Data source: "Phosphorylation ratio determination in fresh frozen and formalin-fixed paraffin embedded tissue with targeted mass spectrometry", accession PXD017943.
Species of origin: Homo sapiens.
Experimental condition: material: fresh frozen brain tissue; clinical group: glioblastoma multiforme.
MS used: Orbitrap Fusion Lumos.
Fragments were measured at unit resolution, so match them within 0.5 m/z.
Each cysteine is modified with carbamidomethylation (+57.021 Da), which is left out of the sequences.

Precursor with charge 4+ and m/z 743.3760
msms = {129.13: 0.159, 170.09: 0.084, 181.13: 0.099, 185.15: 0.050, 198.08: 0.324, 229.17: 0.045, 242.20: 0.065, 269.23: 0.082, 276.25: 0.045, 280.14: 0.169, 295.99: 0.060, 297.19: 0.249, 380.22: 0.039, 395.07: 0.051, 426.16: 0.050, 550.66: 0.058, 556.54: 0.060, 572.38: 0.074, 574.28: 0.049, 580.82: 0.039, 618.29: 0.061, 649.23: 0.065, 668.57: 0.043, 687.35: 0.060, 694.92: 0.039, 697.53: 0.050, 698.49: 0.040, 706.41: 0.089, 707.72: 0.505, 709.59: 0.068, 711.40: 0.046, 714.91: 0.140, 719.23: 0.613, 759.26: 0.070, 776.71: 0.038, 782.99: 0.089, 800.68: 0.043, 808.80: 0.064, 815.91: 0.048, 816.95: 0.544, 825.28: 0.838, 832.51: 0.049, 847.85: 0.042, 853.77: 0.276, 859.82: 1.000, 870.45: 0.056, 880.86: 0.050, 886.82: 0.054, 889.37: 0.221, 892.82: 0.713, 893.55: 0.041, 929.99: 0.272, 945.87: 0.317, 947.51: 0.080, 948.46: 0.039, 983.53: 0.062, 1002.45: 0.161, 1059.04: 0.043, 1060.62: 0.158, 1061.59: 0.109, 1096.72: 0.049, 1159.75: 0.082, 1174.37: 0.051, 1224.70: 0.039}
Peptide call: S(ph)QVETDDLILKPGVVHVIDVDRGEEK - almost certain, 99%
Elemental formula: C125H209N34O47P
Calculated mass: 2969.4747 Da
Intensity explained: 65%
Cleavages seen: 15 of 25
Protein: Aquaporin-4 (AQP4, P55087)
Protein positions: 285-310
Observed mass: 2969.475 Da
Order not shown by the fragments: S1-Q2, E4-T5, G13-H16, V20-D21, R22-E24, E25-K26
Explained peaks: {"276.25": "y2", "618.29": "y5", "832.51": "y7", "947.51": "y8", "1060.62": "y9", "1159.75": "y10", "776.71": "y14^2", "825.28": "y15^2", "889.37": "y16^2", "945.87": "y17^2", "1002.45": "y18^2", "706.41": "y19^3", "782.99": "y21^3", "859.82": "y23^3", "892.82": "y24^3", "295.99": "b2", "395.07": "b3", "129.13": "y1-18", "853.77": "y23-18^3", "198.08": "b2-98", "297.19": "b3-98", "426.16": "b4-98", "870.45": "b8-98", "983.53": "b9-98", "1096.72": "b10-98", "1224.70": "b11-98", "719.23": "p-98^4", "948.46": "y8 iso1", "1061.59": "y9 iso1"}